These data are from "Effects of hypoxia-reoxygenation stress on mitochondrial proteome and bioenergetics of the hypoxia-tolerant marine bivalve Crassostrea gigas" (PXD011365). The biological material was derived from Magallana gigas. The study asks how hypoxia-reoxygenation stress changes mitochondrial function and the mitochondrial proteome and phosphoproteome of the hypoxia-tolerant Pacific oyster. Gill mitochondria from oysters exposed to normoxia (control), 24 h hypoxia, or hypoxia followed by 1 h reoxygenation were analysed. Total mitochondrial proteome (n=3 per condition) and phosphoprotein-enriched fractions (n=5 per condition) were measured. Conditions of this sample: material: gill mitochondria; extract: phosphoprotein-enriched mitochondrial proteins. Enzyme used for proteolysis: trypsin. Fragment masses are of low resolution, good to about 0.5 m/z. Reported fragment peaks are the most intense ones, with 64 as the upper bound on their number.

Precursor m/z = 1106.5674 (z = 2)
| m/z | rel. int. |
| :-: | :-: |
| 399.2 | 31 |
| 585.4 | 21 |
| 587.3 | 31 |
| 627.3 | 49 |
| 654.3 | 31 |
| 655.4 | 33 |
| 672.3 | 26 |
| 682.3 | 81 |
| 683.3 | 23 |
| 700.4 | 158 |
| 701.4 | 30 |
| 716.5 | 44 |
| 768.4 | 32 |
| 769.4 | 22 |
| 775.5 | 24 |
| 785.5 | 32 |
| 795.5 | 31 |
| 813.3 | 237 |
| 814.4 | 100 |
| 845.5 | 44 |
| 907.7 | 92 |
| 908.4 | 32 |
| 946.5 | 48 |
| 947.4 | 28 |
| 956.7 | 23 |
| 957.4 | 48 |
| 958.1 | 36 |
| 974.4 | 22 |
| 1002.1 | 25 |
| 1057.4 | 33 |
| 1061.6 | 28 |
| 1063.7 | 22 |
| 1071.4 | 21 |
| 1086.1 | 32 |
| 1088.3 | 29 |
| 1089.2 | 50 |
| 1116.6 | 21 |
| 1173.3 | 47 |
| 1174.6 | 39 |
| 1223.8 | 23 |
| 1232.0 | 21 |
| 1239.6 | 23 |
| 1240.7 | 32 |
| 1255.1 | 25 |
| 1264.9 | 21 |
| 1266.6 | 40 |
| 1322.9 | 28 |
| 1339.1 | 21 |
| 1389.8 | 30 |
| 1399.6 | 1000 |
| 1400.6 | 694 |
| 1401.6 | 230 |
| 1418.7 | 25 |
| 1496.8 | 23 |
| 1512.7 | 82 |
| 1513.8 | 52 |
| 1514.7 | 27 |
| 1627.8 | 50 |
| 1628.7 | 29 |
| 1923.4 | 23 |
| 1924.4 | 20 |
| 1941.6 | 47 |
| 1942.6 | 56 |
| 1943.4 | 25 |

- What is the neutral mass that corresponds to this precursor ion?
  2211.120 Da [(m/z − 1.00728) × 2].

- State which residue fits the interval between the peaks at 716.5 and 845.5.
  The separation is 129.0, consistent with glutamate (E) at residue mass 129.0.

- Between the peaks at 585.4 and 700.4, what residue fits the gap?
  Observed difference: 115.0. Matching residue: aspartate (D). Residue mass: 115.0.

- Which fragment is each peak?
  y6 716.5, y7 845.5, y8 946.5, y10 1116.6, y11^2 587.3, y13 1399.6, y14 1512.7, y15 1627.8, y16^2 907.7, b3 399.2, b4 585.4, b5 700.4, b6 813.3, b11 1266.6, b13 1496.8, b5-H2O 682.3, b6-H2O 795.5, a5 672.3, a6 785.5, b5-H2O isotope 683.3, b5 isotope 701.4, b6 isotope 814.4, y8 isotope 947.4, y13 isotope 1400.6, y14 isotope 1513.8, y15 isotope 1628.7

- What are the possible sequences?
  IWVWDIPEGGLTETLTEPR
Confidence in the match: 99%

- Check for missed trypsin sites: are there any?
  No.